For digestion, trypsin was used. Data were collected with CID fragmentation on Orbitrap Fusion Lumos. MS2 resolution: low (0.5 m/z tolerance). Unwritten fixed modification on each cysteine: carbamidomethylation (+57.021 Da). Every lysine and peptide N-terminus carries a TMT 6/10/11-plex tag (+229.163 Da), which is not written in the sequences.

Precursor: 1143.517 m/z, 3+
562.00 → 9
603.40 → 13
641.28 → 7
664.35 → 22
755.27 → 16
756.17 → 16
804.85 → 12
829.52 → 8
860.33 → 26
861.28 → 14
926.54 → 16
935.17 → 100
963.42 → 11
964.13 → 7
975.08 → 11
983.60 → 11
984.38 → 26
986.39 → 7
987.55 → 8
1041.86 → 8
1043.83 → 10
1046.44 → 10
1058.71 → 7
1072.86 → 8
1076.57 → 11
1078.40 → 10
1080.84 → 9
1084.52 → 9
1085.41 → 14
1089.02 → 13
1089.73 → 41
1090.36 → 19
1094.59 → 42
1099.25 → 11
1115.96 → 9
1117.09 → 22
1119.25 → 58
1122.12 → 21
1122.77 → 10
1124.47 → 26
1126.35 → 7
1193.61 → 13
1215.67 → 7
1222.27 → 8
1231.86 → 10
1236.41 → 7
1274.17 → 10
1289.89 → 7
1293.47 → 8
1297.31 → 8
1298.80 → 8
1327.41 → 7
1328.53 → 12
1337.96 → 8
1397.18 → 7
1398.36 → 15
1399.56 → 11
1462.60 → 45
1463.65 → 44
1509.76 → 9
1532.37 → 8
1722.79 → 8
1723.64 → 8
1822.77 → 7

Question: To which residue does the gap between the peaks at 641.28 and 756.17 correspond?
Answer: The gap comes to 114.89. The residue that fits is aspartate (D), residue mass 115.03.

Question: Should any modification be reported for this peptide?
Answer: Yes, namely oxidation on M9 and phosphorylation on S16.

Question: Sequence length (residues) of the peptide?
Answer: The peptide is 25 residues long.

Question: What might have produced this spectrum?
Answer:
* MLESGLPEM(+15.99)NDPYVLS(+79.97)PEDDDDHQK - 0.98

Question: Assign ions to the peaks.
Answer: b3 (603.40), y3 (641.28), y9^2 (664.35), y11-H3PO4^2 (755.27), y4 (756.17), b6 (860.33), b6 13C (861.28), y13-H2O^2 (926.54), y13^2 or y14-H3PO4^2 (935.17), y14-H2O^2 (975.08), y14^2 (984.38), y6 (986.39), y15^2 (1041.86), y16-H2O^2 or y16-NH3^2 (1089.73), b18-H3PO4^2 (1115.96), b9-H2O (1215.67), b19^2 (1222.27), y9 (1327.41), b11 (1462.60), b11 13C (1463.65), y11-H3PO4 (1509.76), b13 (1722.79), b13 13C (1723.64)

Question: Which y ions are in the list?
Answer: y3, y4, y6, y9, y14 and y15.

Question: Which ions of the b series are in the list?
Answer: b3, b6, b11, b13 and b19.

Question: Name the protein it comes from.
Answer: Zinc finger protein 384 (ZNF384, Q8TF68), residues 199 to 223.